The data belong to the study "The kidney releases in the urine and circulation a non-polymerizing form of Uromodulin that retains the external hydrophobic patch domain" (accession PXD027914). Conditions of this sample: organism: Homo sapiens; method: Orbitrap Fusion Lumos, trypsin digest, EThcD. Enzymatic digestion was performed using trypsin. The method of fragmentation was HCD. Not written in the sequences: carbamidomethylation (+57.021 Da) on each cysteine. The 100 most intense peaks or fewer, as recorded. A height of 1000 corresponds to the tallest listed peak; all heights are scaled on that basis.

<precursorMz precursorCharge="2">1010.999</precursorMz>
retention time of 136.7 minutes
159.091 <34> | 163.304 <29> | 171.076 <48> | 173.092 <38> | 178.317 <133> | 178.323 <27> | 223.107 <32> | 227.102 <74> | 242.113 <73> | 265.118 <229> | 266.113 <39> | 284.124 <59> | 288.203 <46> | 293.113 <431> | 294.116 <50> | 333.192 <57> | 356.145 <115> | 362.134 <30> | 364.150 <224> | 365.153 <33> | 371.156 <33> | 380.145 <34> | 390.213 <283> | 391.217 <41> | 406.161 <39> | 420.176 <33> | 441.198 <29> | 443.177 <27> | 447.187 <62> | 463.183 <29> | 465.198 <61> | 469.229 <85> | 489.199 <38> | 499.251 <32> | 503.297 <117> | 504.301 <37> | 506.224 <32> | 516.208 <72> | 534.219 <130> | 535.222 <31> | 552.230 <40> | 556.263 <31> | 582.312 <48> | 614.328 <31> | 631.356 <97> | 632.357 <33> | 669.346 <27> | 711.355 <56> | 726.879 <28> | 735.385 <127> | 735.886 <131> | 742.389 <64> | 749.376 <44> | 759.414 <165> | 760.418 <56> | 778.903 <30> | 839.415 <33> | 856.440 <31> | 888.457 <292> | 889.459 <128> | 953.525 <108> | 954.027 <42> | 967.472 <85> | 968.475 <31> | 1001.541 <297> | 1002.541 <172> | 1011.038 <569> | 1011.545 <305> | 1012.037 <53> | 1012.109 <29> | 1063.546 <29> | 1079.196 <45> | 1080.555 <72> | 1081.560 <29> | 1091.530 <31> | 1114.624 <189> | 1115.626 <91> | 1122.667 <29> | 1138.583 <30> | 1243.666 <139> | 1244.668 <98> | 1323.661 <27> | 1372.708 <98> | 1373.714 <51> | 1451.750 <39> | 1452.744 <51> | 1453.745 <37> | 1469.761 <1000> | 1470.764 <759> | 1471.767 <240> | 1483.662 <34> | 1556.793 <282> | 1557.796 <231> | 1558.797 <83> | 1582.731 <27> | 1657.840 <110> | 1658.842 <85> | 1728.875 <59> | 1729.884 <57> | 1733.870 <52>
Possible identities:
  YEATSPEELLEQQIGWK (99%)
Monoisotopic mass: 2019.9789 Da | Share of listed intensity explained: 74% | Bond coverage: 14 of 16 | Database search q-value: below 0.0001 | Measured neutral mass: 2019.983 Da | Stretches of unproven order: Y1-E2, W16-K17
Peaks accounted for: 333.19: y_2, 390.21: y_3, 503.30: y_4, 631.36: y_5, 759.41: y_6, 888.46: y_7, 1001.54: y_8, 1114.62: y_9, 1243.67: y_10, 1372.71: y_11, 1469.76: y_12, 735.39: y_12++, 1556.79: y_13, 778.90: y_13++, 1657.84: y_14, 1728.88: y_15, 293.11: b_2, 364.15: b_3, 465.20: b_4, 552.23: b_5, 614.33: y_5-NH3, 742.39: y_6-NH3, 1451.75: y_12-H2O, 1452.74: y_12-NH3, 726.88: y_12-NH3++, 447.19: b_4-H2O, 534.22: b_5-H2O, 265.12: a_2, 173.09: AT internal, 227.10: PE internal, 356.15: PEE internal, 443.18: SPEE internal, 469.23: PEEL internal, 499.25: LEQQ internal, 582.31: PEELL internal, 711.36: PEELLE internal, 159.09: Imm-W, 294.12: b_2 M+1, 365.15: b_3 M+1, 391.22: y_3 M+1, 504.30: y_4 M+1, 535.22: b_5-H2O M+1, 632.36: y_5 M+1, 735.89: y_12++ M+1, 760.42: y_6 M+1, 889.46: y_7 M+1, 1002.54: y_8 M+1, 1115.63: y_9 M+1, 1244.67: y_10 M+1, 1373.71: y_11 M+1, 1453.75: y_12-NH3 M+1, 1470.76: y_12 M+1, 1471.77: y_12 M+2, 1557.80: y_13 M+1, 1558.80: y_13 M+2, 1658.84: y_14 M+1, 1729.88: y_15 M+1